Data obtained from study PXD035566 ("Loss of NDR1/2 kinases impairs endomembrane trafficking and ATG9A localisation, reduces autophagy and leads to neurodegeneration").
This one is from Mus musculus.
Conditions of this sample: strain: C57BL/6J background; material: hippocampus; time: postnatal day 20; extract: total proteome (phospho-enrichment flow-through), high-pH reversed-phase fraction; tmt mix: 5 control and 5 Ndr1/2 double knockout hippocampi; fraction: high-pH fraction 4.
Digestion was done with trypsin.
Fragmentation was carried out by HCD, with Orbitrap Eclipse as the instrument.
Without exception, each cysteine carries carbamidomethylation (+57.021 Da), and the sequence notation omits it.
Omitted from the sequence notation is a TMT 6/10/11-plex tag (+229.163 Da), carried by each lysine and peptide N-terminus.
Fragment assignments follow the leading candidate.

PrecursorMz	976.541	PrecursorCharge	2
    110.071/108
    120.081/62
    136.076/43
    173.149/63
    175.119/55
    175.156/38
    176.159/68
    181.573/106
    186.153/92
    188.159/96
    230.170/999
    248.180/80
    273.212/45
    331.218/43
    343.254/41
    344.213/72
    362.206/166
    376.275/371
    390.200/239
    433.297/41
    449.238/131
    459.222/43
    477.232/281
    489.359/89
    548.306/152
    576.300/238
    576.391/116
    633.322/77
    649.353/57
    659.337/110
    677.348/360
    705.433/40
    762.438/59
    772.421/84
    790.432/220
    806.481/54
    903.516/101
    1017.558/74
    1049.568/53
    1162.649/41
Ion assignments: 230.170 = intact tag; 362.206 = a1; 376.275 = y1; 390.200 = b1; 449.238 = a2; 459.222 = b2-H2O; 477.232 = b2; 489.359 = y2; 548.306 = a3; 576.300 = b3; 576.391 = y3; 649.353 = a4; 659.337 = b4-H2O; 677.348 = b4; 705.433 = y4; 762.438 = a5; 772.421 = b5-H2O; 790.432 = b5; 806.481 = y5; 903.516 = b6; 1017.558 = b7; 1049.568 = y7; 1162.649 = y8
Best hit: CSVTLLNETESLK
ID confidence: 0.99
Molecular formula: C78[13C]8H148N18[15N]2O28S; Matched intensity: 78%; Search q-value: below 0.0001; Protein: Metastasis-associated protein MTA1 (Mta1, Q8K4B0); Species: Mus musculus; Measured neutral mass: 1951.067 Da